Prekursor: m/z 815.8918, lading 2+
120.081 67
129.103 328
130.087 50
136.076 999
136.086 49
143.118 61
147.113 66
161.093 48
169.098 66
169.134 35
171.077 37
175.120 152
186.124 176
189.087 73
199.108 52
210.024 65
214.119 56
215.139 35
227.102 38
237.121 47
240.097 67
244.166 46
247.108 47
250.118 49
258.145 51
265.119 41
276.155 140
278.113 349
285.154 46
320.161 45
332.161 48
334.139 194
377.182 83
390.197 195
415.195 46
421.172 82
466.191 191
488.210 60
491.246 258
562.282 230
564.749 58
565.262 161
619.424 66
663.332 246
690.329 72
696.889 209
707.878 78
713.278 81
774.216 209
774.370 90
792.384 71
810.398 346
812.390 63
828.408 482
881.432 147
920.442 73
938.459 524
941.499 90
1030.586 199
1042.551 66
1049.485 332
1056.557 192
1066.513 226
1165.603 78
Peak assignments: no ion series assigned
Sequence: no peptide assigned
Observed mass: 1629.769 Da

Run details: The sample was digested using trypsin. Data were collected with HCD fragmentation on Q Exactive HF.